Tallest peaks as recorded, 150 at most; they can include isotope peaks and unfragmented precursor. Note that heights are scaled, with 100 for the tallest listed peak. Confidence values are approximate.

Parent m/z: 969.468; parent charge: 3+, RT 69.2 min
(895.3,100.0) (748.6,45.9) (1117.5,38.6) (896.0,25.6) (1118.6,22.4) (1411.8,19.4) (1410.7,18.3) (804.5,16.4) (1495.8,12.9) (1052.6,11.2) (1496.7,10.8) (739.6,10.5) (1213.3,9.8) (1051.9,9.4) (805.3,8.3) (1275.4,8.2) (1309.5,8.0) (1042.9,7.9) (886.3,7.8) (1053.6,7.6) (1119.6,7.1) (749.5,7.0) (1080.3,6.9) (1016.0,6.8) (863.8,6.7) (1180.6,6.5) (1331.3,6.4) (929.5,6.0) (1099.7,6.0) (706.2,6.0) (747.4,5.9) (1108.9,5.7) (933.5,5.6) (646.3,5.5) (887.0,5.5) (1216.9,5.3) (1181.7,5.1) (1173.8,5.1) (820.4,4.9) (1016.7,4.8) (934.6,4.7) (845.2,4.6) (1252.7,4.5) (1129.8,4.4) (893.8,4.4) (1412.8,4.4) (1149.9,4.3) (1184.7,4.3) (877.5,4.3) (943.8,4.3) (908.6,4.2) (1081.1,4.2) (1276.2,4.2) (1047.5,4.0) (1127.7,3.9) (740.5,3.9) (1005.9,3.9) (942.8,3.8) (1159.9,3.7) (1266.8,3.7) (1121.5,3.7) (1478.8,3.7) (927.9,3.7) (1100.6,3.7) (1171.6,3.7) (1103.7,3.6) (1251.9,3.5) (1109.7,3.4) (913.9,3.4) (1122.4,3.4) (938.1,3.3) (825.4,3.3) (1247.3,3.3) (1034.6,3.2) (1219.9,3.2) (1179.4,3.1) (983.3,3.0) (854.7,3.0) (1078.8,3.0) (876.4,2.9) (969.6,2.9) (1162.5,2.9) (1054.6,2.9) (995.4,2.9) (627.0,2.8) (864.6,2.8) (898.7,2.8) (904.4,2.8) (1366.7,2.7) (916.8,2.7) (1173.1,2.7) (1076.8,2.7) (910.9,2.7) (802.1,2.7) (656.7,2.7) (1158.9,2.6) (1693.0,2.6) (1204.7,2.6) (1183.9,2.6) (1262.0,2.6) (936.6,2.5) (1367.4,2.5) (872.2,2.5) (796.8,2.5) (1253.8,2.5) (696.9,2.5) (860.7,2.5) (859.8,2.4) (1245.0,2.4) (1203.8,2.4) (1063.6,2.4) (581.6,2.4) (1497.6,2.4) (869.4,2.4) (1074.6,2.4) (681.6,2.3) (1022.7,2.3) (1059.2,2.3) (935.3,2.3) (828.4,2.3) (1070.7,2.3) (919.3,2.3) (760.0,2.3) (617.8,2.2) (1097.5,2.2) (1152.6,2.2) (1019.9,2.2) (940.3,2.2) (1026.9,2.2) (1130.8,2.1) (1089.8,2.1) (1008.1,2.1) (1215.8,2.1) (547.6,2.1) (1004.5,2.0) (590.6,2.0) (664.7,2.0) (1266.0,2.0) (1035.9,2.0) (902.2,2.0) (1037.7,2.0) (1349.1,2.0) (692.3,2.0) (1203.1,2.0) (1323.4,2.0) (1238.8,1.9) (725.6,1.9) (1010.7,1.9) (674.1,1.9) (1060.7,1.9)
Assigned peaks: 646.3 = y5; 748.6 = y13^2+; 804.5 = y7; 805.3 = y7 M+1; 876.4 = b8; 895.3 = y16^2+; 933.5 = y8-18; 1004.5 = b9; 1051.9 = b19^2+; 1052.6 = y9; 1053.6 = y9 M+1; 1117.5 = b10; 1118.6 = b10 M+1; 1252.7 = y11; 1253.8 = y11 M+1; 1275.4 = y23^2+; 1309.5 = b24^2+; 1410.7 = b13; 1411.8 = b13 M+1
Sequence: DLQGM[Oxidation]EGEKLPPVPFAQ[Deamidated]TFGTNLEDR
Est. probability: 30%
Not ruled out: DLQGM[Oxidation]EGEKLPPVPFAQTFGTNLEDR with an M+1 precursor, 5%
Observed mass: 2905.382 Da

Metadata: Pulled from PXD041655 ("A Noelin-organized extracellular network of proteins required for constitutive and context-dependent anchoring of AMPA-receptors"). The study covers Mus musculus and Rattus norvegicus. Experimental condition: method: Orbitrap Elite, nanoLC-MS/MS, CID top-10, positive; genotype: wild type; treatment: affinity purification with anti-GluA1-4 antibody mix. The peptides come from proteins digested with trypsin. Fragmentation method: CID. The fragment scans are low resolution (about ±0.5 m/z).